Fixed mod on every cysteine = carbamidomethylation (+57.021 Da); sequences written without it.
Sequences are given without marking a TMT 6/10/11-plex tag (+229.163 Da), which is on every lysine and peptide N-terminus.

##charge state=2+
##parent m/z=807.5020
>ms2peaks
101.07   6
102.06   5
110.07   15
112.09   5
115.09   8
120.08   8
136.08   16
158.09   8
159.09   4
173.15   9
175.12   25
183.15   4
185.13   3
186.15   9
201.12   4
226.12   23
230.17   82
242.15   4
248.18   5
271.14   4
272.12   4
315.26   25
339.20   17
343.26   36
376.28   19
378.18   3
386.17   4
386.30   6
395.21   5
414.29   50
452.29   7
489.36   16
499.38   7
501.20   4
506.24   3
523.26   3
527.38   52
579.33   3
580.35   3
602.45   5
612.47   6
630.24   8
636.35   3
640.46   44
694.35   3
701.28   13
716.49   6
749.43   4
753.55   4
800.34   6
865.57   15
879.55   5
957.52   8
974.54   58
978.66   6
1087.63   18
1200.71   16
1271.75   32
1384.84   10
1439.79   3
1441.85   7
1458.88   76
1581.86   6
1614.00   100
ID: LALLPQLLQGYR
Confidence: near certain, 99%
Alternative assignments: none
Mods: only the fixed ones
Precursor mass error: +1.7 ppm
Intensity explained: 72%
From protein: 5-methyltetrahydropteroyltriglutamate--homocysteine methyltransferase (metE, Q0K0V6)
Location: 176-187
Precursor neutral mass: 1612.989 Da
Assigned peaks:
101.07 immonium Q
112.09 immonium R-NH3
136.08 immonium Y
158.09 y1-NH3
175.12 y1
185.13 int AL
226.12 int PQ
230.17 cleaved tag
242.15 int QL
315.26 a1
339.20 int LPQ
343.26 b1
378.18 y3-NH3
386.30 a2
395.21 y3
414.29 b2
452.29 int LLPQ
499.38 a3
506.24 y4-NH3
523.26 y4
527.38 b3
580.35 int PQLLQ
612.47 a4
636.35 y5
640.46 b4
749.43 y6
865.57 b6
957.52 y8-NH3
974.54 y8
978.66 b7
1087.63 y9
1200.71 y10
1271.75 y11
1614.00 precursor

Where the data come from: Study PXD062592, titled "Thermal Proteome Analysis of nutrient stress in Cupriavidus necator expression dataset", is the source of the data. Source species: Cupriavidus necator H16. Enzyme used for proteolysis: trypsin. Analysis was carried out on Q Exactive. Processing: isotope clusters collapsed and converted to charge 1; other peaks left as measured.